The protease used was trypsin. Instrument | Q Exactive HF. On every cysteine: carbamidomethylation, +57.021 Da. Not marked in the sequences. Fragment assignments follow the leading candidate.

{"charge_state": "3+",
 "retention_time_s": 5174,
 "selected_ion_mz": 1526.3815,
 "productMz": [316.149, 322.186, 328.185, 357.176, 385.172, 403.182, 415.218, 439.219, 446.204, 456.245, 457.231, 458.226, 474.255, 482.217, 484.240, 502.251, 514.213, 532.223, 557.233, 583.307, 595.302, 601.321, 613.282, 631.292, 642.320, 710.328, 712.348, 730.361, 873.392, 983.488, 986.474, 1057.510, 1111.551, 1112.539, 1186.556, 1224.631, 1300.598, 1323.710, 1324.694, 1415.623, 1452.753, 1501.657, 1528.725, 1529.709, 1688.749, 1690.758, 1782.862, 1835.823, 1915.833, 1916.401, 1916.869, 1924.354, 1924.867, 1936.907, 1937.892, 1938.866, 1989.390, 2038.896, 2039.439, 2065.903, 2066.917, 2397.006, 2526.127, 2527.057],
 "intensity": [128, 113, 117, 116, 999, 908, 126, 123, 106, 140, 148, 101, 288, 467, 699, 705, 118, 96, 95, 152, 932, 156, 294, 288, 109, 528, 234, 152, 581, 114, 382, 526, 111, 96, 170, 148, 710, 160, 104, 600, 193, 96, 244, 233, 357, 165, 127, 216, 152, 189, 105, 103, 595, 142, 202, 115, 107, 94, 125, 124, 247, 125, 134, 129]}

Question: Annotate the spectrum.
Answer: 385.17: b4-H2O, 595.30: y4, 403.18: b4, 1300.60: y10, 502.25: b5, 484.24: b5-H2O, 1415.62: y11, 873.39: y6, 710.33: y5, 1057.51: y8, 482.22: y3, 986.47: y7, 1688.75: y13, 474.26: a5, 2066.92: y16 M+1, 712.35: b7-H2O, 1835.82: y14, 1186.56: y9, 601.32: b6, 730.36: b7, 583.31: b6-H2O, 456.25: LVEN internal, 316.15: DTV internal, 415.22: DTVV internal, 2039.44: b36-H2O++, 2065.90: y16, 328.19: VVE internal, 322.19: y2, 446.20: PYNA internal, 1501.66: y24++

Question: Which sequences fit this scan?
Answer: VSDTVVEPYNATLSVHQLVENTDETFCIDNEALYDICFR
Chance of being right: 99%